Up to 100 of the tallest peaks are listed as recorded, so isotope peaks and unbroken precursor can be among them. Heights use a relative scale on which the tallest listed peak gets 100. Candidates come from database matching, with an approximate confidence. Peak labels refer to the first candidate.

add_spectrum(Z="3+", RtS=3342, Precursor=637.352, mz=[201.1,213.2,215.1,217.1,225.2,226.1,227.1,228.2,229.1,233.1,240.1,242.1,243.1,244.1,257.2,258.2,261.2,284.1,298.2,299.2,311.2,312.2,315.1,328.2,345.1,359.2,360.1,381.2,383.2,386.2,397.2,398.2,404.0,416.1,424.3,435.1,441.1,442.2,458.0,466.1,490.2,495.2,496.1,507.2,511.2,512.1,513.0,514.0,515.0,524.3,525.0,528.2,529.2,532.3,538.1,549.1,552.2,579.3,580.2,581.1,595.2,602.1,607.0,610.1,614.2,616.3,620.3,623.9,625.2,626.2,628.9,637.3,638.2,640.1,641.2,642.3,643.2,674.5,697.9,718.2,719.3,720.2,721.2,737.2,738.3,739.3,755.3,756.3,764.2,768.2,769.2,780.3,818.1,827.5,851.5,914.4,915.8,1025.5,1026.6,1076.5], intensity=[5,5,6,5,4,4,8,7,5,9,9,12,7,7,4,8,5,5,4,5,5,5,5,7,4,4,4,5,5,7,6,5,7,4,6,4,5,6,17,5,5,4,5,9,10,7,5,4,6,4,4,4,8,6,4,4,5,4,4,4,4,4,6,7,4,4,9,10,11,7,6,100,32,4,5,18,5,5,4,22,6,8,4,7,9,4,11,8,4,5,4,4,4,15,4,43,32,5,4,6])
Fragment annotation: 532.3: y4, 718.2: y5, 914.4: y7, 458.0: y7 2+, 299.2: b3, 529.2: b5, 642.3: b6, 755.3: b7, 511.2: b5-H2O, 625.2: b6-NH3, 738.3: b7-NH3, 643.2: b6 iso1, 719.3: y5 iso1, 739.3: b7-NH3 iso1
What it could be:
- INAETLLLQPVWQEQK [very high, 99%]
Molecular formula: C87H140N22O26 | Explained intensity: 22% | Bonds covered: 7 of 15 | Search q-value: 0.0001 | Protein match: Polyketide synthase PksN (pksN, O31782) | Location: 1997-2012 | Protein's organism: Bacillus subtilis | Order not fixed by the main ion series: I1-A3, E4-T5, L8-Q9, P10-V11, Q13-K16

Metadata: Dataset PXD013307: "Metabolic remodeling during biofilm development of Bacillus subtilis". The origin of the sample is Bacillus subtilis subsp. subtilis NCIB 3610 = ATCC 6051 = DSM 10. Experimental condition: strain: NCIB 3610; material: pellicle biofilm cells; time: 32 h. Protease: trypsin. The fragmentation method was HCD. The fragment scans are low resolution (about ±0.5 m/z).